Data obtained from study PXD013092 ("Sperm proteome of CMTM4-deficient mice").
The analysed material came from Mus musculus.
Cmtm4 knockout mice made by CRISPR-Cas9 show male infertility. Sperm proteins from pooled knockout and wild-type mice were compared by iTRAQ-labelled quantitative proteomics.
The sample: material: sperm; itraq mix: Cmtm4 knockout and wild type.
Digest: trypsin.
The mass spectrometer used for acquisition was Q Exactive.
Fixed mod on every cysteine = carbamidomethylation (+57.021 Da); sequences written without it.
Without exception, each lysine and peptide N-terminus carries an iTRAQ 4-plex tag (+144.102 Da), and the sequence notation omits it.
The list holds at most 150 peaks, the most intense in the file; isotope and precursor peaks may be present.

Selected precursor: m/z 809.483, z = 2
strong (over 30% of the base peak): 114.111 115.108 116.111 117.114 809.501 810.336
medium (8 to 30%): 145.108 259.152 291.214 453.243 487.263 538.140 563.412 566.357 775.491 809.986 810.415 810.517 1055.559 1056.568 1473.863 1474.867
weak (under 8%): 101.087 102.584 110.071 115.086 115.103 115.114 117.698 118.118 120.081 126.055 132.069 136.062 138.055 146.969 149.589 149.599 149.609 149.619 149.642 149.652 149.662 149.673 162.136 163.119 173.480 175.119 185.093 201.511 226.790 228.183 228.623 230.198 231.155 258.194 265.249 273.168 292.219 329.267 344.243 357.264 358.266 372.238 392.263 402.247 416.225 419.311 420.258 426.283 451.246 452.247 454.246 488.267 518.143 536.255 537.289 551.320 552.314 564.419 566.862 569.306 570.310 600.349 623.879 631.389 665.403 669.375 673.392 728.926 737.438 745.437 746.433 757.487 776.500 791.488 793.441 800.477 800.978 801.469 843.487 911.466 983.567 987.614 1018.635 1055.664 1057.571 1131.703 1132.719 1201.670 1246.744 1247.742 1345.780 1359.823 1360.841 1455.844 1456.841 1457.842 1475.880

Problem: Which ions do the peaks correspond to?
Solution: {"291.21": "y1", "563.41": "y2", "775.49": "y4", "1018.64": "y6", "1131.70": "y7", "566.36": "y7²⁺", "1246.74": "y8", "623.88": "y8²⁺", "1359.82": "y9", "259.15": "b1", "372.24": "b2", "487.26": "b3", "600.35": "b4", "843.49": "b6", "1055.56": "b8", "757.49": "y4-H2O", "669.38": "b5-H2O", "231.16": "a1", "344.24": "a2", "800.48": "parent-H2O²⁺", "800.98": "parent-NH3²⁺", "145.11": "cleaved tag", "114.11": "reporter", "115.10": "reporter", "115.11": "reporter", "115.11": "reporter", "116.11": "reporter", "117.11": "reporter", "118.12": "reporter isotope", "292.22": "y1 isotope", "488.27": "b3 isotope", "564.42": "y2 isotope", "566.86": "y7²⁺ isotope", "776.50": "y4 isotope", "1056.57": "b8 isotope", "1057.57": "b8 2nd isotope", "1247.74": "y8 isotope"}

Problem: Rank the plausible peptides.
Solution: NLDISRPDKK, 0.99